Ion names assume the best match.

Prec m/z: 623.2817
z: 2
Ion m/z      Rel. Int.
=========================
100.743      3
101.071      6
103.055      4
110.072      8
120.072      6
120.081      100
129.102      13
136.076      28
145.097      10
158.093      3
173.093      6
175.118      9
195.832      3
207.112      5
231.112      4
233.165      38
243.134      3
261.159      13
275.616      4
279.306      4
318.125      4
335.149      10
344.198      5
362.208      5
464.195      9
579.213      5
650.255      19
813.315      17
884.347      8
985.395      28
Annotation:
120.081: imm(F)
136.076: imm(Y)
145.097: int(TA-28)
158.093: y1-17
173.093: int(TA)
175.118: y1
233.165: a2
261.159: b2
318.125: y2-17
335.149: y2
344.198: b3-18
362.208: b3
464.195: y3
579.213: y4
650.255: y5
813.315: y6
884.347: y7
985.395: y8
Proposed sequence: LFTAYADEC(cam)R
P(correct): 99%
Elemental formula: C54H80N14O18S
Precursor mass error: -0.6 ppm
Observed mass: 1244.549 Da
Stretches of unproven order: L1-F2

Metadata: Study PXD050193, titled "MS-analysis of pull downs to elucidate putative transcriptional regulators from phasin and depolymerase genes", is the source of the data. The sample derives from Cupriavidus necator H16. Conditions of this sample: strain: Re2058/pCB113 (derived from H16); material: promoter pull-down eluate from crude protein extract; medium: mineral salts medium with canola oil and urea; treatment: promoter DNA pull-down. The protein sample was treated with trypsin for digestion. The mass spectrometer used for acquisition was Q Exactive HF. Charge deconvolution was applied to those fragments whose charge was readable.